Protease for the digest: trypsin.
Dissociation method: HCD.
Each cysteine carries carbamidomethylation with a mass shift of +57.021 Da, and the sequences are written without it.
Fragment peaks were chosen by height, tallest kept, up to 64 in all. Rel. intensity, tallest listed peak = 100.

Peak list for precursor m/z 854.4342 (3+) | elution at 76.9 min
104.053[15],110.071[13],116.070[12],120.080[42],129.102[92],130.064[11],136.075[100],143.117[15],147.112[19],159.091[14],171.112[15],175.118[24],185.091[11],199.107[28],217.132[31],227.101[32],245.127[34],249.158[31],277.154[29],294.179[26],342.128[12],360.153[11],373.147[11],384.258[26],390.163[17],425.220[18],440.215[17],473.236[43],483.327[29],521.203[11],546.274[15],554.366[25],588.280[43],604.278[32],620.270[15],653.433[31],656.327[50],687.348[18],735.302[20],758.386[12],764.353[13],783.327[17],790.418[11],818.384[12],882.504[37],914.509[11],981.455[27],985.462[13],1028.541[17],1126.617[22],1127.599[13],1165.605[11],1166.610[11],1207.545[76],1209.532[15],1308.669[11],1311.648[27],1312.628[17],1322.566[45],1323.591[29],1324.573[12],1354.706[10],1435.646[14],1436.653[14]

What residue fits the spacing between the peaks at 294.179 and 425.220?
Observed 131.041, residue mass 131.040, matched to methionine (M).

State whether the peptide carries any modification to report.
No.

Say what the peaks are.
147.112 [y1]; 294.179 [y2]; 425.220 [y3]; 588.280 [y4]; 687.348 [y5]; 818.384 [y6]; 981.455 [y7]; 1207.545 [y9]; 604.278 [y9++]; 1322.566 [y10]; 1435.646 [y11]; 384.258 [b4]; 483.327 [b5]; 554.366 [b6]; 653.433 [b7]; 882.504 [b9]; 1126.617 [b11]; 1354.706 [b13]; 277.154 [y2-NH3]; 129.102 [a2]; 143.117 [int(VA-CO)]; 171.112 [int(VA)]; 199.107 [int(PE-CO)]; 217.132 [int(PF-CO)]; 227.101 [int(PE)]; 245.127 [int(PF)]; 342.128 [int(DPE)]; 360.153 [int(DPF)]; 390.163 [int(PEY)]; 473.236 [int(DPFI)]; 521.203 [int(PEYM)]; 620.270 [int(PEYMV)]; 104.053 [imm(M)]; 120.080 [imm(F)]; 136.075 [imm(Y)]; 1436.653 [y11 isotope]

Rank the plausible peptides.
GVKVVAVNDPFIDPEYMVYMFK, 0.99

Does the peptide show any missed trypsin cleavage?
1, C-terminal to K3.